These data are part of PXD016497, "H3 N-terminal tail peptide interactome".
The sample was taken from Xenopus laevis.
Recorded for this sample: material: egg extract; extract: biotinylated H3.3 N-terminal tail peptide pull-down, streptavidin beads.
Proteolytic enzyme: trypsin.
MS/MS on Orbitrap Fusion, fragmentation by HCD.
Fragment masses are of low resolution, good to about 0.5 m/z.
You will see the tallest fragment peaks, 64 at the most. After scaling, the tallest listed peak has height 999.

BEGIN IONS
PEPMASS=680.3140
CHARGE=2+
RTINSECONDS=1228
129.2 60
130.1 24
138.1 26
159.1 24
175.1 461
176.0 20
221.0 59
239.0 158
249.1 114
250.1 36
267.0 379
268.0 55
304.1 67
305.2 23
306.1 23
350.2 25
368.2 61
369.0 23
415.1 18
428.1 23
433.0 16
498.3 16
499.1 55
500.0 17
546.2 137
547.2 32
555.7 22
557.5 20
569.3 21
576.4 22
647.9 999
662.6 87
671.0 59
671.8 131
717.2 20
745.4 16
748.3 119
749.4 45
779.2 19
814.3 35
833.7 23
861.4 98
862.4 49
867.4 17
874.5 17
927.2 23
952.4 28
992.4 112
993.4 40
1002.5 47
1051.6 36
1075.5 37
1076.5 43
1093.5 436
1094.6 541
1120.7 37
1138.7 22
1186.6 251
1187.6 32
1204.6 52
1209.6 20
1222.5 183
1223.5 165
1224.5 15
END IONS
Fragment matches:
- y1 +R, 175.1
- y2 +E, 304.1
- y4 +LE, 546.2
- y6 +SD, 748.3
- y7 +I, 861.4
- y8 +M, 992.4
- y9 +T, 1093.5
- y10 +E, 1222.5
- b2 +HE, 267.0
- b3 +T, 368.2
- b4 +M, 499.1
- b7 +ISD, 814.3
- y3-H2O, 415.1
- y9-H2O, 1075.5
- y9-NH3, 1076.5
- y10-H2O, 1204.6
- b2-H2O, 249.1
- a2, 239.0
- b4 M+1, 500.0
- y6 M+1, 749.4
- y7 M+1, 862.4
- y8 M+1, 993.4
- y10 M+1, 1223.5
Peptide candidates:
1. HETMISDLEER	0.99
Chemical formula: C55H90N16O22S
Theoretical neutral mass: 1358.6136 Da
Explained intensity: 49%
Backbone bonds with an ion: 8 of 10
Neutral mass: 1358.613 Da
Stretches of unproven order: S6-D7, L8-E9